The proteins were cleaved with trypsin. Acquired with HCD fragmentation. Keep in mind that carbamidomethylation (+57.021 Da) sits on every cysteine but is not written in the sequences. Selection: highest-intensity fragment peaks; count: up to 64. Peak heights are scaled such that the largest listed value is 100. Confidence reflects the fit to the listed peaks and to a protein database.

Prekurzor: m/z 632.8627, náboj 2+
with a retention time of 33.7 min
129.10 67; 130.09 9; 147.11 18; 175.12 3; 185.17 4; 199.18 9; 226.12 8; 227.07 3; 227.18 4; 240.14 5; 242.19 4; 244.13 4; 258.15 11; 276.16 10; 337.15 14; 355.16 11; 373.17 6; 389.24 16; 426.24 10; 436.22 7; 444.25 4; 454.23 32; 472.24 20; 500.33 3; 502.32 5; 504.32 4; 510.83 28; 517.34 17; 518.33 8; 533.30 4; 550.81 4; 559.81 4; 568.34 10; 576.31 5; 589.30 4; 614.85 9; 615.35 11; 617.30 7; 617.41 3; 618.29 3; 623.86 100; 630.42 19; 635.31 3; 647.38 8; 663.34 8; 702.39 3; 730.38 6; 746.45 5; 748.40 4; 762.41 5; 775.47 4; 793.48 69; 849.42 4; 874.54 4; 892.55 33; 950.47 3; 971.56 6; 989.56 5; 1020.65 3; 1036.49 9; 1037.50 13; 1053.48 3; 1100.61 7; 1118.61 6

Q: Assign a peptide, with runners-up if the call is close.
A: EDKVYLKLEK (99%)

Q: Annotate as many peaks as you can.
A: 147.11 (y1); 276.16 (y2); 389.24 (y3); 517.34 (y4); 630.42 (y5); 793.48 (y6); 892.55 (y7); 1020.65 (y8); 510.83 (y8^2); 568.34 (y9^2); 373.17 (b3); 472.24 (b4); 635.31 (b5); 748.40 (b6); 989.56 (b8); 1118.61 (b9); 559.81 (b9^2); 129.10 (y1-H2O); 130.09 (y1-NH3); 258.15 (y2-H2O); 775.47 (y6-H2O); 874.54 (y7-H2O); 502.32 (y8-NH3^2); 227.07 (b2-H2O); 355.16 (b3-H2O); 454.23 (b4-H2O); 617.30 (b5-H2O); 618.29 (b5-NH3); 730.38 (b6-H2O); 971.56 (b8-H2O); 1100.61 (b9-H2O); 550.81 (b9-H2O^2); 444.25 (a4); 623.86 (parent-H2O^2); 242.19 (int(LK)); 244.13 (int(DK)); 504.32 (int(KVYL)); 518.33 (int(YLKL))

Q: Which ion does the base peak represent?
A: m/z 623.86, ion parent-H2O^2, the whole peptide after loss of water.